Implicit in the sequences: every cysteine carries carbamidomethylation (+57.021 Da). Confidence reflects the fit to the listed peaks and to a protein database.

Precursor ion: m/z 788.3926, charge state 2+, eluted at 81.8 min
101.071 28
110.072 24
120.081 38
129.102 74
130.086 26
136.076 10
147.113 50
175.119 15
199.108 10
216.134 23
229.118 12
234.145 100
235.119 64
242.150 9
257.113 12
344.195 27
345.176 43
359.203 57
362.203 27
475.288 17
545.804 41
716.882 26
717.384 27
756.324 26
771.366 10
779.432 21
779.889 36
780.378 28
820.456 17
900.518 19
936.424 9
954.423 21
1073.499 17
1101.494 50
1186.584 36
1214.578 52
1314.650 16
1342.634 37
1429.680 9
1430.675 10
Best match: (fo)-DINDNRPTFLQSK
Posterior probability: 80%
Neutral mass: 1574.771 Da
Fragment matches: {"234.15": "y2", "129.10": "y1-H2O", "1214.58": "b10", "147.11": "y1", "1101.49": "b9", "345.18": "y3-NH3", "545.80": "y9²⁺", "120.08": "imm. F", "1342.63": "b11", "1186.58": "a10", "101.07": "imm. Q", "362.20": "y3", "717.38": "y12²⁺ M+1", "344.20": "y3-H2O", "716.88": "y12²⁺", "756.32": "b6", "130.09": "y1-NH3", "216.13": "y2-H2O", "954.42": "b8", "1073.50": "a9", "820.46": "y7", "475.29": "y4", "1314.65": "a11", "229.12": "a2", "257.11": "b2", "1430.68": "b12 M+1", "199.11": "PT internal", "936.42": "b8-H2O", "242.15": "LQ internal", "1429.68": "b12"}

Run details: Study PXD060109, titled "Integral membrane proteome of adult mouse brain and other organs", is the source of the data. The biological material was derived from Mus musculus. The peptides result from digestion with trypsin.